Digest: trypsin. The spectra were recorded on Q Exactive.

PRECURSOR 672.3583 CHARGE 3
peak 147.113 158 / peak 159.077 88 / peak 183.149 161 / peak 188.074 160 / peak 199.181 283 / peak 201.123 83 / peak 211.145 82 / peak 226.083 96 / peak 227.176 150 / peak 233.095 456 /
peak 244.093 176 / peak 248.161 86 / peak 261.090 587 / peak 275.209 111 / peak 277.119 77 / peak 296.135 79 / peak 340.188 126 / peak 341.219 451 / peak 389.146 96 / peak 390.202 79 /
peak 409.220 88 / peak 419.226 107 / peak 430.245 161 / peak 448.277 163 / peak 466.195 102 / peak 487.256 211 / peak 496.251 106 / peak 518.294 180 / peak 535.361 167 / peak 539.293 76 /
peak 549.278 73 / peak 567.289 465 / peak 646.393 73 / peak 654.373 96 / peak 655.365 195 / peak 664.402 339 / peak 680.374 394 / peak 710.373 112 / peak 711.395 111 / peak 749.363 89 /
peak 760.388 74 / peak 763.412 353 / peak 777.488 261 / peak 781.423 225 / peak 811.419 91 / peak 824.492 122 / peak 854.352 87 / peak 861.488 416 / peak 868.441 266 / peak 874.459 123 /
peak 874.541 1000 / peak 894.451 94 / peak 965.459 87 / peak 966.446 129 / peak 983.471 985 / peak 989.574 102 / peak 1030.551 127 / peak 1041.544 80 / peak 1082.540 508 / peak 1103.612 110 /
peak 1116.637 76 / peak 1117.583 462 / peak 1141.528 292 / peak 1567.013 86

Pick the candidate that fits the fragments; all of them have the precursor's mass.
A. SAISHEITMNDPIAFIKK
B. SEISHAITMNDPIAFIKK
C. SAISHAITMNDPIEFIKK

C, sequence SAISHAITMNDPIEFIKK.

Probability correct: 98%
Peak assignments:
* 147.113 = y1
* 159.077 = b2
* 275.209 = y2
* 296.135 = SHA internal
* 340.188 = PIE internal
* 390.202 = IEF internal
* 409.220 = AISH internal
* 487.256 = PIEF internal
* 496.251 = b5
* 535.361 = y4
* 539.293 = a6
* 549.278 = b6-H2O
* 567.289 = b6
* 646.393 = y5-H2O
* 664.402 = y5
* 680.374 = b7
* 763.412 = b8-H2O
* 777.488 = y6
* 781.423 = b8
* 874.541 = y7
* 894.451 = b9-H2O
* 989.574 = y8
* 1103.612 = y9
* 1141.528 = b11
Probably mixed in: MEVDGTFDSLTK [z=2] - y2 248.161, b2 261.090, y4 448.277, y6 710.373, y7 811.419, y8 868.441, y9 983.471, y10 1082.540